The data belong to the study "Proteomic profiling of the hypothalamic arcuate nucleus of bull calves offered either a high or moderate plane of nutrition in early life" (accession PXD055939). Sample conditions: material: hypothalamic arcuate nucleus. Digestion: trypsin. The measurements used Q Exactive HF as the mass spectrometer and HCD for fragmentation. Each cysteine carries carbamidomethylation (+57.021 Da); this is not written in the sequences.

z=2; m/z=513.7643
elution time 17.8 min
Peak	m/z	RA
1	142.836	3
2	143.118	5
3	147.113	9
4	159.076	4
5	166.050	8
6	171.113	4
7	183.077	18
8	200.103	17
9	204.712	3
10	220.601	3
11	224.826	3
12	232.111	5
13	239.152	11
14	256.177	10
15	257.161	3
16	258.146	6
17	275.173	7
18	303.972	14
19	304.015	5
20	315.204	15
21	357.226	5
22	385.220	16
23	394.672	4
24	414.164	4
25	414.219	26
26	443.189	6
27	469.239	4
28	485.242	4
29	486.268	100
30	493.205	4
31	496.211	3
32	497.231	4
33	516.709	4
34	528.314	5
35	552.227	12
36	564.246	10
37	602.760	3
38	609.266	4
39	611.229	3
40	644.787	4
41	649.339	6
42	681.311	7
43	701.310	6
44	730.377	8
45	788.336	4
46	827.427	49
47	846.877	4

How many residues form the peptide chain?
Number of residues: 10.

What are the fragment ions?
y1: 147.113
b2-NH3: 183.077
b2: 200.103
y3: 315.204
internal PSDN: 414.164
y8++: 414.219
y9-H2O++: 469.239
y5: 528.314
y7: 730.377
y8: 827.427

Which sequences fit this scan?
AQPSDNVPAK
Certainty: very high

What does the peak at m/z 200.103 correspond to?
At m/z 200.103 the ion is b2, which denotes the first 2 residues (AQ), charge 1+.